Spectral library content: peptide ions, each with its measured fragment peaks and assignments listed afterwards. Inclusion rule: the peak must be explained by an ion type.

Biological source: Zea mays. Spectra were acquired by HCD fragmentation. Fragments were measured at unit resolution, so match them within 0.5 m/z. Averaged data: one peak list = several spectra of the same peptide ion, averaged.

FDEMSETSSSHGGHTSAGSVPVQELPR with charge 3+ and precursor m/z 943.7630
235.13 : 112 a2
245.14 : 151 b2-H2O
263.23 : 319 b2
272.27 : 96 y2
392.26 : 383 b3
514.33 : 104 y4
523.21 : 103 b4
642.48 : 115 y5
741.67 : 120 y6
796.18 : 90 b15++
830.61 : 108 b16-H2O++
838.56 : 999 y7
865.27 : 155 y17++
908.50 : 105 y18++
947.29 : 97 b19++
952.37 : 104 y19++
1046.27 : 513 y21++
1081.73 : 174 y10
1145.34 : 149 y23-H2O++
1152.60 : 103 y11
1154.37 : 695 y23++
1219.97 : 106 y24++
1239.81 : 120 y12
1327.69 : 307 b26++
1340.87 : 154 y13
Certainty: 99%

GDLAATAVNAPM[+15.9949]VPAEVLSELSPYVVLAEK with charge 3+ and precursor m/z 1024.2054
286.10 : 192 b3
329.08 : 266 y3-H2O or a4
347.19 : 159 y3
400.16 : 536 a5
428.17 : 215 b5
460.16 : 417 y4
511.19 : 295 b6-H2O
559.33 : 252 y5
582.24 : 294 b7-H2O
600.22 : 285 b7
641.32 : 270 y6-NH3
681.27 : 222 b8-H2O
699.37 : 249 b8
867.45 : 160 b10-NH3
884.42 : 353 b10
918.43 : 722 y8
919.50 : 389 y8 isotope
1005.50 : 999 y9
1006.54 : 422 y9 isotope
1094.56 : 168 y20++
1118.61 : 398 y10
1119.57 : 195 y10 isotope
1227.55 : 162 b13
1247.71 : 174 y11
1334.65 : 431 y12
1335.61 : 279 y12 isotope
1447.80 : 187 y13
Certainty: 99%

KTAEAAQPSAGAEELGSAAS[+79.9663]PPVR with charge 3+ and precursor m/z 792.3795
175.15 : 95 y1
371.22 : 121 y3
468.30 : 999 y4
469.17 : 146 y4 isotope
501.32 : 91 b5
506.91 : 97 b11++
537.44 : 100 y5-H3PO4
572.38 : 189 b6
607.05 : 132 b13++
679.57 : 383 y7-H3PO4
682.60 : 148 y13++
700.38 : 404 b7
701.40 : 89 b7 isotope
766.54 : 271 y8-H3PO4
786.72 : 105 p-H2O+++
823.51 : 649 y9-H3PO4
824.46 : 155 y9-H3PO4 isotope
864.39 : 189 y8
884.56 : 109 b9
921.52 : 274 y9
955.59 : 135 b10
1034.59 : 125 y10
1083.64 : 121 b12
1212.70 : 144 b13
1213.78 : 88 b13 isotope
1341.69 : 101 b14
Certainty: 98%